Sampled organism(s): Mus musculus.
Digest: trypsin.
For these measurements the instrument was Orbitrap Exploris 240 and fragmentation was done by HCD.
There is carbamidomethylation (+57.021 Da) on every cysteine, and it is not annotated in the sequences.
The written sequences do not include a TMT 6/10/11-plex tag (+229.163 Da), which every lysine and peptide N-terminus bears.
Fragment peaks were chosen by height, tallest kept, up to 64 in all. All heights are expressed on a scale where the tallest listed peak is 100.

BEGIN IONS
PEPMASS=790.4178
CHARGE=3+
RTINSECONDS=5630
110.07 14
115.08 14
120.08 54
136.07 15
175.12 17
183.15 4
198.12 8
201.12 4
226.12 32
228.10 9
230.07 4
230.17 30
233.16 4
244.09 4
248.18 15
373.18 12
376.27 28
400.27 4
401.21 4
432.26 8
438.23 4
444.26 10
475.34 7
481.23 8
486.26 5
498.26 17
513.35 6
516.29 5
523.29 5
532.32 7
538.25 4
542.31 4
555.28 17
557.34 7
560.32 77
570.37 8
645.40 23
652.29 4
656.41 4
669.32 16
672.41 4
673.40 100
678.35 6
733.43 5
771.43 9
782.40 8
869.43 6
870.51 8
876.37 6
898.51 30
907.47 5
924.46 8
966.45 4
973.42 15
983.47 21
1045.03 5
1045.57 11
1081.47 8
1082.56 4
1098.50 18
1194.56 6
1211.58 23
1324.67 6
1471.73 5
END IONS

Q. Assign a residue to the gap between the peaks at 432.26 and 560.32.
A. Subtraction gives 128.06, which matches the residue mass of glutamine (Q) (128.06).

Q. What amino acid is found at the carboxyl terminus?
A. Residue: arginine (R).

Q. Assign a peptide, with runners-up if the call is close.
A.
1) TTQIPQFILDNSLNGPPER (high)

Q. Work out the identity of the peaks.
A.
120.08 imm(F)
175.12 y(1)+
198.12 internal PQ-CO
201.12 internal SL
226.12 internal PQ
230.07 internal DN
230.17 intact tag
373.18 internal PQF
401.21 y(3)+
432.26 b(2)+
481.23 y(4)-NH3+
486.26 internal IPQF
498.26 y(4)+
532.32 a(3)+
538.25 y(5)-NH3+
542.31 b(3)-H2O+
555.28 y(5)+
560.32 b(3)+
645.40 a(4)+
652.29 y(6)-NH3+
669.32 y(6)+
673.40 b(4)+
782.40 y(7)+
869.43 y(8)+
870.51 a(6)+
898.51 b(6)+
966.45 y(9)-NH3+
983.47 y(9)+
1045.57 b(7)+
1081.47 y(10)-NH3+
1098.50 y(10)+
1194.56 y(11)-NH3+
1211.58 y(11)+
1324.67 y(12)+
1471.73 y(13)+